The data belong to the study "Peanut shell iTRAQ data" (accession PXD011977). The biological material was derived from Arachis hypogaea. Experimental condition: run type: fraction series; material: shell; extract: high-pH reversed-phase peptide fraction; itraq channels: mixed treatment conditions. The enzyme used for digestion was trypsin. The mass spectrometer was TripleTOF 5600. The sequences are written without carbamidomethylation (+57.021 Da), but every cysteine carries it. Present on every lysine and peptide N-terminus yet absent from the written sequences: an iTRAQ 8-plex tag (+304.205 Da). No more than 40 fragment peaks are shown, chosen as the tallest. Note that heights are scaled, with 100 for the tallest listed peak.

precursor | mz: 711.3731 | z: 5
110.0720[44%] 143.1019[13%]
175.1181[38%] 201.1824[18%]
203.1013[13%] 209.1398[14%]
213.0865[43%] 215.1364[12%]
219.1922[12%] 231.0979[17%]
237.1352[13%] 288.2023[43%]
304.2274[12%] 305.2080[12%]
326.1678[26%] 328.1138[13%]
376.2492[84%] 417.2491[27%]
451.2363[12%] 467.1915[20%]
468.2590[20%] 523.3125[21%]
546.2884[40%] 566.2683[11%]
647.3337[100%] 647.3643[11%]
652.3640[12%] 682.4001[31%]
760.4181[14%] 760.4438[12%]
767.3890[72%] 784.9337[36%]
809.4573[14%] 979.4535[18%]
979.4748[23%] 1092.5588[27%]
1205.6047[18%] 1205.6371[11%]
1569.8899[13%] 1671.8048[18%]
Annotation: 110.07 (imm(H)), 175.12 (y1+), 203.10 (TE-CO internal), 209.14 (HV-CO internal), 213.09 (DP internal), 231.10 (TE internal), 237.14 (HV internal), 288.20 (y2+), 326.17 (PDI internal), 328.11 (DPD internal), 376.25 (b1+), 417.25 (y3+), 467.19 (HVDD internal), 468.26 (DPVR internal), 523.31 (b2+), 546.29 (y4+), 647.33 (y5+), 652.36 (b3+), 760.42 (y6+), 767.39 (b4+), 784.93 (y13++), 979.47 (b6+), 1092.56 (b7+), 1205.64 (b8+), 1671.80 (b12+)
Possible sequences:
1. AFEDPDIIHVDDVVDPVRDLEVITEELR (99%)
PTMs: only the fixed ones
Bonds covered: 15 of 27
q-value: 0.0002
Source protein: Obg-like ATPase 1 (Ahy_B04g069871, A0A444ZDX5)
Observed mass: 3551.829 Da
Residues the ladder does not order: P5-D6, H9-D12, V13-D15, P16-V22